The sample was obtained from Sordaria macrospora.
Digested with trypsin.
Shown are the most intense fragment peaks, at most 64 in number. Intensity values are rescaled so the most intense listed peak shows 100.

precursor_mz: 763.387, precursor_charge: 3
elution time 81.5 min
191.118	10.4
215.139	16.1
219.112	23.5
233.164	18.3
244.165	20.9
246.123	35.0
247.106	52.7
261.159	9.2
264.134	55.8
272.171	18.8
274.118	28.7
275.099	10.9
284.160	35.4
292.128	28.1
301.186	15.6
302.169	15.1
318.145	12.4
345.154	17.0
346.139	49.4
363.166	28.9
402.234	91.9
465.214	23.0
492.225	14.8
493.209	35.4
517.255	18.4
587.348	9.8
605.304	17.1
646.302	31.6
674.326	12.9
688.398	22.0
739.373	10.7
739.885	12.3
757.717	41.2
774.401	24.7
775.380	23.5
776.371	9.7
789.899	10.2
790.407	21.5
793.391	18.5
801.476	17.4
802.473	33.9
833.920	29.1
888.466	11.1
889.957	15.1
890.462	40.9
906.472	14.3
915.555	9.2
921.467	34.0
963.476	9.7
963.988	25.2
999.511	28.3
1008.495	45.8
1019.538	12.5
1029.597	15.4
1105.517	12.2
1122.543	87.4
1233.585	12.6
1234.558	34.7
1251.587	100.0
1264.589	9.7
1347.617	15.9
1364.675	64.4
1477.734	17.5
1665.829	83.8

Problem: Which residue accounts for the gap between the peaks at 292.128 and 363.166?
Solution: The peaks are 71.038 apart, matching alanine (A) with residue mass 71.037.

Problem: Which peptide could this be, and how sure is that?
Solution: QYAFLSTLLENSFKEDTGPK - almost certain, 99%

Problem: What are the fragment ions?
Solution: 191.118 (int AF-28); 215.139 (int TL); 219.112 (int AF); 233.164 (int FL-28); 244.165 (y2); 261.159 (int FL); 264.134 (a2); 274.118 (b2-18); 275.099 (b2-17); 284.160 (y3-17); 292.128 (b2); 301.186 (y3); 302.169 (int LST); 345.154 (b3-18); 346.139 (b3-17); 363.166 (b3); 402.234 (y4); 492.225 (b4-18); 493.209 (b4-17); 517.255 (y5); 605.304 (b5-18); 646.302 (y6); 674.326 (y12-17^2+); 739.373 (y13^2+); 757.717 (prec-17^3+); 774.401 (y7); 789.899 (y14^2+); 793.391 (b7-18); 889.957 (y16^2+); 906.472 (b8-18); 921.467 (y8); 1008.495 (y9); 1019.538 (b9-18); 1105.517 (y10-17); 1122.543 (y10); 1233.585 (y11-18); 1234.558 (y11-17); 1251.587 (y11); 1347.617 (y12-17); 1364.675 (y12); 1477.734 (y13); 1665.829 (y15)

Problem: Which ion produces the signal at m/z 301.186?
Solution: The ion at m/z 301.186 is y3, corresponding to the last 3 residues (GPK), charge 1+.